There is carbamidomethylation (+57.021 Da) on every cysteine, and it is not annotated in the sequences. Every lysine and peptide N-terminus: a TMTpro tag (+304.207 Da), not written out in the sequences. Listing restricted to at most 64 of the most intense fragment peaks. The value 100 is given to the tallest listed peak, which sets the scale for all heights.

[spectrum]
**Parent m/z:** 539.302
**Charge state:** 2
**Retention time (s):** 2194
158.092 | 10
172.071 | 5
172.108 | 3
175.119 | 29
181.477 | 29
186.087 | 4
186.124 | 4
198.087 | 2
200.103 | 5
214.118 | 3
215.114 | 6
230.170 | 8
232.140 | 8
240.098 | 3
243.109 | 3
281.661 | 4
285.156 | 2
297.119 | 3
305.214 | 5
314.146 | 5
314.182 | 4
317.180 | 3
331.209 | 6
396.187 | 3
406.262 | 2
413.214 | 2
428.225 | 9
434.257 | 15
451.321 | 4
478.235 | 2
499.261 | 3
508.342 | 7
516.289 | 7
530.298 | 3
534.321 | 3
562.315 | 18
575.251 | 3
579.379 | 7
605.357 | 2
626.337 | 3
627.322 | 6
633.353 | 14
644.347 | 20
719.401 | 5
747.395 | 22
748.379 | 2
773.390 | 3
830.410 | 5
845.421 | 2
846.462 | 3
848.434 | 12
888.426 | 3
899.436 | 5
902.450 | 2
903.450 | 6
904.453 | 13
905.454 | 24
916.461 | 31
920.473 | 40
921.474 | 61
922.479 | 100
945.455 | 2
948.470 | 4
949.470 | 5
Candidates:
1) EQANVGR: 99%
Chemical formula: C38[13C]7H77N13[15N]2O15 | Calculated monoisotopic mass: 1076.5899 Da | Intensity explained: 33% | Bonds covered: 6 of 6 | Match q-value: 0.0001 | Order not shown by the fragments: none
Marked peaks:
175.119: y1
747.395: b4
644.347: y6
562.315: b2
434.257: b1
633.353: b3
158.092: y1-NH3
428.225: y4-NH3
232.140: y2
516.289: y5
215.114: y2-NH3
331.209: y3
627.322: y6-NH3
314.146: internal QAN
305.214: tag ion
719.401: a4
314.182: y3-NH3
846.462: b5
534.321: a2
499.261: y5-NH3
530.298: precursor-H2O++
605.357: a3
285.156: internal ANV
413.214: internal QANV
406.262: a1

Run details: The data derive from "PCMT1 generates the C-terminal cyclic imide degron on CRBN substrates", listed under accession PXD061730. Organisms in this study: Homo sapiens and Mus musculus. The protease used was trypsin. The spectra come from Orbitrap Eclipse, and fragmentation was by HCD.